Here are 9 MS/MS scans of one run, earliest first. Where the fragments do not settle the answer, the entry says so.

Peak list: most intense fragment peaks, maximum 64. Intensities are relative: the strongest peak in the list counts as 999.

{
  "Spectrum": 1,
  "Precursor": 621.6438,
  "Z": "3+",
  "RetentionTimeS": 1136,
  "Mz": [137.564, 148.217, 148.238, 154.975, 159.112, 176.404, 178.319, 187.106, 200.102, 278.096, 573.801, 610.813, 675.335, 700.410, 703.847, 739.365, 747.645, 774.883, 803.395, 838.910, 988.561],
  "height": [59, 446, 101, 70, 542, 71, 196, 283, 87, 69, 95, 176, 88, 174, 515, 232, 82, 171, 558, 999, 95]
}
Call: SVAGAAGEGSTSSTPTAAGRK [highly likely]
Calculated monoisotopic mass: 1861.9130 Da
Explained intensity: 75%
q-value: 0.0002
Measured neutral mass: 1861.910 Da
Specificity: one end was not made by the enzyme
Fragment matches:
159.11	a2
187.11	b2
200.10	int AGA
610.81	y13++
675.34	y14++
700.41	y7
703.85	y15++
739.37	y16++
774.88	y17++
803.40	y18++
838.91	y19++

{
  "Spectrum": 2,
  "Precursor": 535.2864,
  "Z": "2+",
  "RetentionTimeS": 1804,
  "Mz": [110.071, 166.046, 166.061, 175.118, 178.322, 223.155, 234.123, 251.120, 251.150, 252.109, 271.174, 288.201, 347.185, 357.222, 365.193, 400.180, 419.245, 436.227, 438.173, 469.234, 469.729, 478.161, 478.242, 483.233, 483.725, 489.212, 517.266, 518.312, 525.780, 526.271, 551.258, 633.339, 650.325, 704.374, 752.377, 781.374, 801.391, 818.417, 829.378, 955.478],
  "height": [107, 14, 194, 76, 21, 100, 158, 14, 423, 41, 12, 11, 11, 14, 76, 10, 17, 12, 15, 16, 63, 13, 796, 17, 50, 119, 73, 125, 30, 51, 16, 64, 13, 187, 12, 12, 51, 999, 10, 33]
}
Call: IHNADVMIR selected as M+1 [almost certain]
Calculated monoisotopic mass: 1067.5546 Da
Explained intensity: 82%
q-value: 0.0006
Measured neutral mass: 1068.558 Da (M+1 peak)
Fragment matches:
110.07	imm H
175.12	y1
223.16	a2
251.15	b2
252.11	int HN
271.17	y2-NH3
288.20	y2
347.19	b3-H2O
365.19	b3
400.18	int NADV
419.25	y3
436.23	b4
438.17	int HNAD
469.23	y8-H2O++
469.73	y8-NH3++
478.24	y8++
518.31	y4
525.78	precursor-H2O++
526.27	precursor-NH3++
551.26	b5
633.34	y5
650.33	b6
704.37	y6
801.39	y7-NH3
818.42	y7
955.48	y8

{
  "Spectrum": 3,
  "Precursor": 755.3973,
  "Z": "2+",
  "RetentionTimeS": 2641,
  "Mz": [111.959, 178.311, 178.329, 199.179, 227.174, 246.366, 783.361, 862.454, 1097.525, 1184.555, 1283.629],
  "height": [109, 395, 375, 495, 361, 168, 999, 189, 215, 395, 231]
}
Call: LIVSNSIPQEEH[Oxidation]K [less likely]
Measured neutral mass: 1508.780 Da
Fragment matches:
199.18	a2
227.17	b2
783.36	y6
1097.53	y9
1184.56	y10
1283.63	y11

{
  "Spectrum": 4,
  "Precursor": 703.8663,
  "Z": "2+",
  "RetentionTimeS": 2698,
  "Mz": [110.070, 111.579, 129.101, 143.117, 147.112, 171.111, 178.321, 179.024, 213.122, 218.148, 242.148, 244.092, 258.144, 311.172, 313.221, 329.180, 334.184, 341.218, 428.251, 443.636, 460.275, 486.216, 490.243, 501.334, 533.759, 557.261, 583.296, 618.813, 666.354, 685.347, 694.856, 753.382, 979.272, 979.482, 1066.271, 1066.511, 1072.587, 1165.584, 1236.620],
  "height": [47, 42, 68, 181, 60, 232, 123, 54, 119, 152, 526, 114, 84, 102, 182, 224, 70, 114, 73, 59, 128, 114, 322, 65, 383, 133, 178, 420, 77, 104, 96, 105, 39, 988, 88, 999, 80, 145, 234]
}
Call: AVAVSPESFESRK [almost certain]
Calculated monoisotopic mass: 1405.7201 Da
Explained intensity: 75%
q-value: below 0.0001
Measured neutral mass: 1405.718 Da
Specificity: one end was not made by the enzyme
Fragment matches:
129.10	y1-H2O
143.12	a2
147.11	y1
171.11	b2
242.15	b3
258.14	int AVS
313.22	a4
341.22	b4
428.25	b5
490.24	y8++
533.76	y9++
583.30	y10++
618.81	y11++
666.35	y5
694.86	precursor-H2O++
753.38	y6
979.48	y8
1066.51	y9
1165.58	y10
1236.62	y11

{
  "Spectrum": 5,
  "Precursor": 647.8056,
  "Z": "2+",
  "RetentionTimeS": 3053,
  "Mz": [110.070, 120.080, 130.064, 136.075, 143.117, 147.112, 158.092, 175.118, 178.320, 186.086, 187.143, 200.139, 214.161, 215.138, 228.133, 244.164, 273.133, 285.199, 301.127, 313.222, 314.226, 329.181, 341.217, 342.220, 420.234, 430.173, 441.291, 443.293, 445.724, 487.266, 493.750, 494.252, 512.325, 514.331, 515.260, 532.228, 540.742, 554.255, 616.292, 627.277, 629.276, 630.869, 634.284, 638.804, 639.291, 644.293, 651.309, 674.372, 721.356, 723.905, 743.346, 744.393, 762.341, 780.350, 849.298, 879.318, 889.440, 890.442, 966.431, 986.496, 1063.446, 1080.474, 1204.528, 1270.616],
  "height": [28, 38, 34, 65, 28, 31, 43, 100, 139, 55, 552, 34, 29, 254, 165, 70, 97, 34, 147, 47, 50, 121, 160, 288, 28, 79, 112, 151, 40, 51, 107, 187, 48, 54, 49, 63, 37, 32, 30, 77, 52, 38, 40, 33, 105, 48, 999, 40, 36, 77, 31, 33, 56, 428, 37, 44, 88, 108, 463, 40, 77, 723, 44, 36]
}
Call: TLNWEPTYDR [almost certain]
Calculated monoisotopic mass: 1293.5990 Da
Explained intensity: 66%
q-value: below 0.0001
Measured neutral mass: 1293.597 Da
Specificity: one end was not made by the enzyme
Fragment matches:
136.08	imm Y
158.09	y1-NH3
175.12	y1
187.14	a2
200.14	int LN-CO
215.14	b2
228.13	int LN
273.13	int NW-CO
301.13	int NW
329.18	b3
430.17	int NWE
487.27	a4
515.26	b4
532.23	y8-NH3++
540.74	y8++
554.26	y4
627.28	b5-NH3
634.28	y5-NH3
638.80	precursor-H2O++
639.29	precursor-NH3++
644.29	b5
651.31	y5
762.34	y6-H2O
780.35	y6
966.43	y7
1063.45	y8-NH3
1080.47	y8

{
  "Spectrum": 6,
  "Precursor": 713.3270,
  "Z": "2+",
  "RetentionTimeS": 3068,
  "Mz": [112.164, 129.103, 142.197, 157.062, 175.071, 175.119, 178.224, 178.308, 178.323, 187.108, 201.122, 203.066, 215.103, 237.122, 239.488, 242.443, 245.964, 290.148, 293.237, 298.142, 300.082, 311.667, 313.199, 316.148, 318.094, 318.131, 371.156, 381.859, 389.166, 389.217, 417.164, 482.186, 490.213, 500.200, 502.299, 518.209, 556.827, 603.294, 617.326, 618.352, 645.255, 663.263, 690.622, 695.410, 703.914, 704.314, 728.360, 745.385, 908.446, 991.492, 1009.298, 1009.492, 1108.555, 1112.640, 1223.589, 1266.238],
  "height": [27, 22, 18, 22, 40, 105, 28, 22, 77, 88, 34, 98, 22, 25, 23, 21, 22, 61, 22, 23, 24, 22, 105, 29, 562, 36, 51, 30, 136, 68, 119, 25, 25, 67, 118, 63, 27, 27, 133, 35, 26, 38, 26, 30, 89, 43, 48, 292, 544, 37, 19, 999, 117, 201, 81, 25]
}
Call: SDDVTYQDLVDR [almost certain]
Calculated monoisotopic mass: 1424.6420 Da
Explained intensity: 79%
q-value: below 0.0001
Measured neutral mass: 1424.639 Da
Specificity: one end was not made by the enzyme
Fragment matches:
175.07	a2
175.12	y1
187.11	int DV-CO
201.12	int VT
203.07	b2
215.10	int DV
290.15	y2
298.14	int DVT-H2O
300.08	b3-H2O
316.15	int DVT
318.09	b3
389.17	a4
389.22	y3
417.16	b4
490.21	a5
500.20	b5-H2O
502.30	y4
518.21	b5
603.29	y10-H2O++
617.33	y5
663.26	b6-H2O
704.31	precursor-H2O++
728.36	y6-NH3
745.39	y6
908.45	y7
991.49	y8-H2O
1009.49	y8
1108.56	y9
1223.59	y10

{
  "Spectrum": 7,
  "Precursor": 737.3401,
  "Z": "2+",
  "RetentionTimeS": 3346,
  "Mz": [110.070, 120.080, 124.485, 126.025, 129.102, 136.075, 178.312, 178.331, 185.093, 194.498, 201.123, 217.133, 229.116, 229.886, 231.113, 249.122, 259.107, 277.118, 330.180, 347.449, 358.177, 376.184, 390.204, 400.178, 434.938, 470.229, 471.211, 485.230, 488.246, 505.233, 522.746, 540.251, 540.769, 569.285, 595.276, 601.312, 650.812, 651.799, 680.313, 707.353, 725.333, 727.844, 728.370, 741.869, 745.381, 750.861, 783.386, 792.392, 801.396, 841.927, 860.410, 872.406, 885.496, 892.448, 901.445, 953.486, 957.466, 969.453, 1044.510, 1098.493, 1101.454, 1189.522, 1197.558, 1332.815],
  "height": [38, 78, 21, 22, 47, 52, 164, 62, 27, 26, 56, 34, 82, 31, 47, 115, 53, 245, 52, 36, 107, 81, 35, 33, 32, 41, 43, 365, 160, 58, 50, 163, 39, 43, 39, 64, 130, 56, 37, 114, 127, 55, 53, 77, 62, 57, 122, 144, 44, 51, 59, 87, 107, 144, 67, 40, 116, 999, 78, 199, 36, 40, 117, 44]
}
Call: EFVEPFGQGGN[Ammonia-loss]GPR [less likely]
Measured neutral mass: 1472.666 Da
Fragment matches:
120.08	imm F
201.12	int VE-CO
229.12	int VE
249.12	a2
259.11	b2-H2O
277.12	b2
358.18	b3-H2O
376.18	b3
485.23	y10++
505.23	b4
540.25	y6
725.33	y8
872.41	y9
969.45	y10
1098.49	y11
1197.56	y12

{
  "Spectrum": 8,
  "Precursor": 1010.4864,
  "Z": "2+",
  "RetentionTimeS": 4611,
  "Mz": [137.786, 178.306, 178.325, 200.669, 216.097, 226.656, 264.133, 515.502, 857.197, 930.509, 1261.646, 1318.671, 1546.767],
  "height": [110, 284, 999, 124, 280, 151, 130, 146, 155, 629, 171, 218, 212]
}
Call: SQLGSC[Nethylmaleimide]GPAYPATELMIR selected as M+1 [highly likely]
Calculated monoisotopic mass: 2017.9601 Da
Explained intensity: 42%
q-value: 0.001
Measured neutral mass: 2018.958 Da (M+1 peak)
Fragment matches:
216.10	b2
930.51	y8
1261.65	y11
1318.67	y12
1546.77	y13

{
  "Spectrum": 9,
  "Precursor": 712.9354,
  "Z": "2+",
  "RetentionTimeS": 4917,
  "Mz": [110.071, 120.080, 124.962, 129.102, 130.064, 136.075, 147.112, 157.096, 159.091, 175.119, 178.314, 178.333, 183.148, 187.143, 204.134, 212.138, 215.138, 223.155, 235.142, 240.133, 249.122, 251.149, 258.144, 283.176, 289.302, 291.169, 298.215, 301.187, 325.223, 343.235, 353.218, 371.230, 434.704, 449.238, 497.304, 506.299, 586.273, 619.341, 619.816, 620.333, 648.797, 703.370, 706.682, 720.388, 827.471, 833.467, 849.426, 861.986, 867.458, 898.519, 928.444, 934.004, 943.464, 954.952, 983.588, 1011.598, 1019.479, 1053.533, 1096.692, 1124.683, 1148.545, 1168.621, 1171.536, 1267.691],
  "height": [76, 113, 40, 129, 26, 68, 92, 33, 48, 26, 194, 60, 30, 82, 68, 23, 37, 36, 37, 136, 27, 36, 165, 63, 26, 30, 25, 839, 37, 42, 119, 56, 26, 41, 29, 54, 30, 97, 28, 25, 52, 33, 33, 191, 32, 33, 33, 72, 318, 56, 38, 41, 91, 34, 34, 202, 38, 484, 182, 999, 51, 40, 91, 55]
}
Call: SMRPLLLSLIPGK [more likely than not]
Measured neutral mass: 1423.856 Da
Fragment matches:
129.10	y1-H2O
147.11	y1
204.13	y2
283.18	y3-H2O
301.19	y3
497.30	b9-H2O++
506.30	b9++
898.52	b8
1011.60	b9
1096.69	a10
1124.68	b10

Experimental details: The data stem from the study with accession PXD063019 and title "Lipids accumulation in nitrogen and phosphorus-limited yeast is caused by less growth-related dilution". Species in the dataset: Yarrowia lipolytica and Rhodotorula toruloides. Cryomilled cells lysed in SDS, reduced, NEM-alkylated, methanol-chloroform precipitated, UPS2 spiked, LysC/trypsin digested, medium-pH reverse-phase fractionated into 24 fractions; label-free DDA on nLC-1200 with Orbitrap Fusion Lumos, 90-min gradient. Digestion enzyme: trypsin. The fragments were produced by HCD.